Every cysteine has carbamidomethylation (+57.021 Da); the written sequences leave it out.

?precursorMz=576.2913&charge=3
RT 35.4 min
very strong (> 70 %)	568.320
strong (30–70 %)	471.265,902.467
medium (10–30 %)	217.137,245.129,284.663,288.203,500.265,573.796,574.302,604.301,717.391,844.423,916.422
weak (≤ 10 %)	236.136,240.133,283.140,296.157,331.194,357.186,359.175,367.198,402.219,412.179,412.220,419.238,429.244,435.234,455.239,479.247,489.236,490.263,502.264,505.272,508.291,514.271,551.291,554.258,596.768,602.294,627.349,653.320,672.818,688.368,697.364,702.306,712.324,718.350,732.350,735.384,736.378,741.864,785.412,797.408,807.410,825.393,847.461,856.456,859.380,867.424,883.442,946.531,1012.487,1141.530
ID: LMNVKEEWEPPQAR, probability 0.99
Modifications: none | Share of listed intensity explained: 45% | Bond coverage: 8 of 13 | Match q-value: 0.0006
Identified fragments: {"217.14": "a2", "236.14": "y4^2", "245.13": "b2", "284.66": "y5^2", "357.19": "y3-NH3", "359.18": "b3", "471.27": "y4", "551.29": "y5-NH3", "568.32": "y5", "697.36": "y6", "732.35": "b12-H2O^2", "741.86": "y12^2", "844.42": "b7", "883.44": "y7", "1012.49": "y8", "1141.53": "y9"}

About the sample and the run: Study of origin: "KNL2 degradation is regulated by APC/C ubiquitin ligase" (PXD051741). Sample source (organism): Arabidopsis thaliana. Experimental condition: extract: IgG bead affinity purification, in-gel tryptic digest. enzyme=trypsin. Instrument for these spectra: maXis.